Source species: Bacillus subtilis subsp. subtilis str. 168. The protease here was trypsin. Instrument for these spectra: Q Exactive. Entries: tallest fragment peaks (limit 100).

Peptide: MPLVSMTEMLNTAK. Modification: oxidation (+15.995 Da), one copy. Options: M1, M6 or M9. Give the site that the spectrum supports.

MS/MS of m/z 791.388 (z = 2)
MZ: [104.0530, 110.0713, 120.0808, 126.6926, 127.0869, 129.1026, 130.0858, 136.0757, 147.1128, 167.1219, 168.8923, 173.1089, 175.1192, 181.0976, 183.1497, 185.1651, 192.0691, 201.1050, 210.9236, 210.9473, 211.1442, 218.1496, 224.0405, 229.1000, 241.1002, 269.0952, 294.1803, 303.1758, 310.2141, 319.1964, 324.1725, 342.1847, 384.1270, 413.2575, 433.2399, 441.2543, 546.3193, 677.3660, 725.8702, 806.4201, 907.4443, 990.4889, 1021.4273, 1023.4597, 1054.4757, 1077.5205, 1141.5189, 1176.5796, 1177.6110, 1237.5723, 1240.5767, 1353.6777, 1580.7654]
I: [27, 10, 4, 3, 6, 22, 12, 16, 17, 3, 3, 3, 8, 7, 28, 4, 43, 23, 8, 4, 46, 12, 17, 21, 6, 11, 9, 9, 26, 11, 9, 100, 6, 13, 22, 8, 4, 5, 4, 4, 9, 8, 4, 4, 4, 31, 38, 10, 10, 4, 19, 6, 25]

The position is M6, as in MPLVSM[Oxidation]TEMLNTAK. Looking at y6 at 677.3660, y7 at 806.4201 and y8 at 907.4443, the match is with M6, not with M9. Placement on M6 fits b2 at 229.1000, b3 at 342.1847 and y10 at 1141.5189; placement on M1 does not.

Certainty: confident, 99%
Fragment ions: 342.1847 -> b3, 211.1442 -> int(PL), 1141.5189 -> y10, 1077.5205 -> y10-CH4SO, 183.1497 -> int(PL-CO), 104.0530 -> Imm-M, 310.2141 -> int(PLV), 201.1050 -> a2, 129.1026 -> y1-H2O, 433.2399 -> y4, 229.1000 -> b2, 1240.5767 -> y11, 147.1128 -> y1, 413.2575 -> a4, 218.1496 -> y2, 130.0858 -> y1-NH3, 319.1964 -> y3, 324.1725 -> b3-H2O, 907.4443 -> y8, 441.2543 -> b4, 990.4889 -> y9-CH4SO, 1353.6777 -> y12, 677.3660 -> y6, 546.3193 -> y5, 1054.4757 -> y9, 806.4201 -> y7, 725.8702 -> y13(2+)